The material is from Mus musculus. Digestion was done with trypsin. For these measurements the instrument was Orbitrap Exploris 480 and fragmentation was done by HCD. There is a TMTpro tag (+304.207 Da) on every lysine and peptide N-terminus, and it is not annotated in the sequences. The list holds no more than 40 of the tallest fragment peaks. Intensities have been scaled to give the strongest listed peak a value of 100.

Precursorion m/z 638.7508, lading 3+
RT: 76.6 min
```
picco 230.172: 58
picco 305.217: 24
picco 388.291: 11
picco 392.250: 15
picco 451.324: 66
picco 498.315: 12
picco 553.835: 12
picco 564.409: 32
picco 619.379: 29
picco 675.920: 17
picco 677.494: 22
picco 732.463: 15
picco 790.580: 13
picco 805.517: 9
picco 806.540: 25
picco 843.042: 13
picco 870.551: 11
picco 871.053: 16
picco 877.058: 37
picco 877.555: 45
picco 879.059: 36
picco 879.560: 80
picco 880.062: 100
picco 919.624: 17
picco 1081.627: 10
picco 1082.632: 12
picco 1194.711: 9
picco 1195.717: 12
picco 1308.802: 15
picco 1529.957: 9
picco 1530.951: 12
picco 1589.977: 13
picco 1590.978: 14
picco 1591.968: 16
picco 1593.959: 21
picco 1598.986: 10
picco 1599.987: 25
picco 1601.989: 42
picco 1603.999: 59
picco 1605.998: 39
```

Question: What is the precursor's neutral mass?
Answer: (m/z − 1.00728) × 3 = 1913.231 Da.

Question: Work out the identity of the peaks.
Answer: y1 +K at 451.324, y2 +I at 564.409, y3 +L at 677.494, y4 +E at 806.540, y5 +I at 919.624, b1 +S at 392.250, b4^2 +NGK at 498.315, b6^2 +IE at 619.379, b7^2 +L at 675.920, b8^2 +I at 732.463, whole tag at 305.217

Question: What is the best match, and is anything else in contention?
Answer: SNGKIELIK (near certain, 99%)

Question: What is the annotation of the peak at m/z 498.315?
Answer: The m/z 498.315 peak is b4^2, meaning the first 4 residues (SNGK), charge 2+.

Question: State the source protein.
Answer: Eukaryotic translation initiation factor 3 subunit B (Eif3b, Q8JZQ9), residues 585 to 593.

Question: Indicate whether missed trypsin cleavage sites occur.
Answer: 1, namely after K4.

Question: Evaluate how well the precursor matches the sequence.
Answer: m/z calculated: 638.7450. Resulting error: +9.1 ppm.